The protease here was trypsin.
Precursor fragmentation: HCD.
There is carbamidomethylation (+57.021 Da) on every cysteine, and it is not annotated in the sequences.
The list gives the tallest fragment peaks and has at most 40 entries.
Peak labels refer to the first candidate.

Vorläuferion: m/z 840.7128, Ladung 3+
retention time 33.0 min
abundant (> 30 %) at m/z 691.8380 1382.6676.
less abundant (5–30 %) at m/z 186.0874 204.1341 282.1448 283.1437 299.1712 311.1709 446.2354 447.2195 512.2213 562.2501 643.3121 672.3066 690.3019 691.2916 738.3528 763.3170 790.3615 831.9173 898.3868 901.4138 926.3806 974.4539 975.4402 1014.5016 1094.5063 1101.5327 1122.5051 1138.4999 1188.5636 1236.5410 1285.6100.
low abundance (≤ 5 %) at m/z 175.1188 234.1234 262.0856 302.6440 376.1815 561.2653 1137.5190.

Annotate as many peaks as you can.
y2+ +GK	204.1341
y5+ +AGN	446.2354
y6+ +D	561.2653
y7+ +E	690.3019
y10+ +GQV	974.4539
y11+ +Y	1137.5190
b6+	763.3170
b7+ +Y	926.3806
b8++ +P	512.2213
b9+ +V	1122.5051
b10+ +N	1236.5410
a7+	898.3868
a9+	1094.5063
internal PVN	311.1709

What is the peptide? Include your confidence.
GRPEYCYPVNFYGQVEDAGNGK
Confidence: high
Other possibilities: -